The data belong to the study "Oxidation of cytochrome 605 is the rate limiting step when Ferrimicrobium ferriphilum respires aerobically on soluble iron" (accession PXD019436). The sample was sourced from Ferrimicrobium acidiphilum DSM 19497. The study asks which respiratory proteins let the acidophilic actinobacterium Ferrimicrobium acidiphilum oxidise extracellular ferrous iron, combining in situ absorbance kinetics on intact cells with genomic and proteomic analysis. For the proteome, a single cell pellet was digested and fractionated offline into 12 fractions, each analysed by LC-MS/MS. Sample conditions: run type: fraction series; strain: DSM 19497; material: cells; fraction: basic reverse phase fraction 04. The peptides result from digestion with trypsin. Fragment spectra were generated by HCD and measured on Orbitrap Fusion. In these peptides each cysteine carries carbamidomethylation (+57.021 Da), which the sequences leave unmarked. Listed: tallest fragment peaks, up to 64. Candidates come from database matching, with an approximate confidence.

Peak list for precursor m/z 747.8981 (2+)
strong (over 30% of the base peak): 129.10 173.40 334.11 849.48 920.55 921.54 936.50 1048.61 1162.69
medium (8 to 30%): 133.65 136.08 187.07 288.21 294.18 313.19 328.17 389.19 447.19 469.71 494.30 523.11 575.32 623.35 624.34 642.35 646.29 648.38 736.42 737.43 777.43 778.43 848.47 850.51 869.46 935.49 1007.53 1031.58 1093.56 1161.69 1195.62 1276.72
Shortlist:
* GEM(ox)LQALLESLKF (confidence 0.99)
Monoisotopic mass: 1493.7800 Da | Matched intensity: 33% | Cleavages seen: 9 of 12 | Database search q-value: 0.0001 | Protein match: NAD-specific glutamate dehydrogenase (gdhB, A0A0D8FYP6) | Organism: Ferrimicrobium acidiphilum | Residues whose order the peaks leave open: G1-E2, S10-L11, K12-F13
Peak labels:
mz,ion
187.07,b2
294.18,y2
334.11,b3
389.19,int M(ox)LQ
447.19,b4
494.30,y4
623.35,y5
646.29,b6
736.42,y6
920.55,y8
1031.58,y9-NH3
1048.61,y9
1161.69,y10
Probable second peptide in the scan: LAQFVELPFTSASAEFNVLR/3 at m/z 747.06, with b3 313.19, y5 648.38, y6 777.43, y7 848.47, y8 935.49, y10 1093.56